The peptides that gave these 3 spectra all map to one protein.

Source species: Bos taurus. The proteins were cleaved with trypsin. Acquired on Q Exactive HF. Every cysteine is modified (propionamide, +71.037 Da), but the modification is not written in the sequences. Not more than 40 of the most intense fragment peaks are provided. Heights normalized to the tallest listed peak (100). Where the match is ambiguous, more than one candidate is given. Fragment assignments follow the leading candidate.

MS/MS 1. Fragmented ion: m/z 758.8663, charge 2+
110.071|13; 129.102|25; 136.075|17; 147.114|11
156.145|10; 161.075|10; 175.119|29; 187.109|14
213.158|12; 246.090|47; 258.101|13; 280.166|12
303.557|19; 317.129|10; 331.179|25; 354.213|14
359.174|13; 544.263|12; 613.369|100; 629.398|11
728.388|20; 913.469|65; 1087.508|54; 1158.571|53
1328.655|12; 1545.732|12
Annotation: {"y5": 613.369, "y8": 913.469, "y9": 1087.508, "y10": 1158.571, "b3": 246.090, "y1": 175.119, "a4": 331.179, "y6": 728.388, "b4": 359.174, "y9++": 544.263, "y12": 1328.655, "internal LV": 213.158, "a2": 161.075}
Potential peptides:
  GMGLACGQDPELVR - very strong, 99%

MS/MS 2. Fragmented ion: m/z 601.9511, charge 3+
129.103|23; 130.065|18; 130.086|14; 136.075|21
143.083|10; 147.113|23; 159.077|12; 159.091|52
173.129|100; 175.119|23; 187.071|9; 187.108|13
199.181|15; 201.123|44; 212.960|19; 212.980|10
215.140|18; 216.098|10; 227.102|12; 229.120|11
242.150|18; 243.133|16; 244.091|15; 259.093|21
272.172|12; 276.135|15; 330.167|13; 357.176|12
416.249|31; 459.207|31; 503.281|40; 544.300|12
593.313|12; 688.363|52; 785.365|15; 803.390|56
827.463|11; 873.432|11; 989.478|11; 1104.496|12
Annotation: {"a2": 173.129, "y8": 803.390, "y7": 688.363, "imm W": 159.091, "b2": 201.123, "y5": 503.281, "y4": 416.249, "b4": 459.207, "y1-H2O": 129.103, "y1": 147.113, "internal EE": 259.093, "internal LQ": 242.150, "internal IE-CO": 215.140, "internal IE": 243.133, "internal QD": 244.091, "y1-NH3": 130.086, "b3": 330.167, "internal LQD": 357.176, "y10": 1104.496, "y9": 989.478, "internal QS": 216.098}
Potential peptides:
  SIEELQDWDGQSPATK - very strong, 99%

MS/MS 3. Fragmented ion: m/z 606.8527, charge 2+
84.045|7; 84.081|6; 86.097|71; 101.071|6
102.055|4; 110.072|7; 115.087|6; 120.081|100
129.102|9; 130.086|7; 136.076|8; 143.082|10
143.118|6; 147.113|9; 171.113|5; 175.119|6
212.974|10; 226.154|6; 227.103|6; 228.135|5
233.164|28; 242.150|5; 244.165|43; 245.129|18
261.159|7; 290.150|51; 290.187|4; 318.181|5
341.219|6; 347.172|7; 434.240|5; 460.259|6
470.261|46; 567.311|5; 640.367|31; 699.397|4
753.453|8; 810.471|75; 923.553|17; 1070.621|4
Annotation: {"imm F": 120.081, "y8": 810.471, "imm L/I": 86.097, "b3": 290.150, "y4": 470.261, "y2": 244.165, "y6": 640.367, "internal FI-CO": 233.164, "y9": 923.553, "b2": 143.082, "y1": 147.113, "y1-H2O": 129.102, "y7": 753.453, "imm E-H2O": 84.045, "internal FI": 261.159, "y1-NH3": 130.086, "internal PE": 227.103, "a2": 115.087, "y2-H2O": 226.154, "imm K-NH3": 84.081, "b5": 460.259, "internal IGIG": 341.219, "internal IG-CO": 143.118, "internal GIG": 228.135, "internal IG": 171.113, "internal FIG": 318.181, "y10": 1070.621, "imm E": 102.055}
Potential peptides:
  AAFIGIGLPEPK - very strong, 99%

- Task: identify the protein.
  Dihydropyrimidine dehydrogenase [NADP(+)] (DPYD, Q28007).

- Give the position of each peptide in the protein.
  AAFIGIGLPEPK (278-289), GMGLACGQDPELVR (679-692), SIEELQDWDGQSPATK (842-857).

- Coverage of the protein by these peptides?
  4% of the protein: 42 of 1025 residues.